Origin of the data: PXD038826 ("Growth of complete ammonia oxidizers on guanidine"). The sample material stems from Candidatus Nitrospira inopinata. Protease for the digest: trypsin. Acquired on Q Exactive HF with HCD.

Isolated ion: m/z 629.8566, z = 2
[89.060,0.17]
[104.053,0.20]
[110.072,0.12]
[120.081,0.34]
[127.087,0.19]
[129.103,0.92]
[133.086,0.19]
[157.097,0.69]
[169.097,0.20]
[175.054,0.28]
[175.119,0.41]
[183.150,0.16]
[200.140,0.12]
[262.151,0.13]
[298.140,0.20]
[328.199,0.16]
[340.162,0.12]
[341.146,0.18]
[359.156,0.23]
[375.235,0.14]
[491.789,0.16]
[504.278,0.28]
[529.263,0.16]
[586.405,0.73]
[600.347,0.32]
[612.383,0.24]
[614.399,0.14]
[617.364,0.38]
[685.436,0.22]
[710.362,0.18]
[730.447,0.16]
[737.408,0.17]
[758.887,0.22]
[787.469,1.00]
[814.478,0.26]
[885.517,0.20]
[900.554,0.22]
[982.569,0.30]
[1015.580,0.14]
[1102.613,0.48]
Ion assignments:
  175.119 y1
  262.151 y2
  375.235 y3
  504.278 y4
  617.364 y5
  730.447 y6
  787.469 y7
  900.554 y8
  1015.580 y9
  1102.613 y10
  157.097 b1
  359.156 b3
  529.263 b5
  341.146 b3-H2O
  129.103 a1
Sequence: [+43.0058]-ISDLGLIEISR - 90%
Precursor mass error: +4.6 ppm | Bonds covered: 10 of 10 | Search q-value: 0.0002 | Protein: Ribonuclease G (rng, A0A0S4KRU8) | Organism: Candidatus Nitrospira | Precursor neutral mass: 1257.699 Da | Order not shown by the fragments: none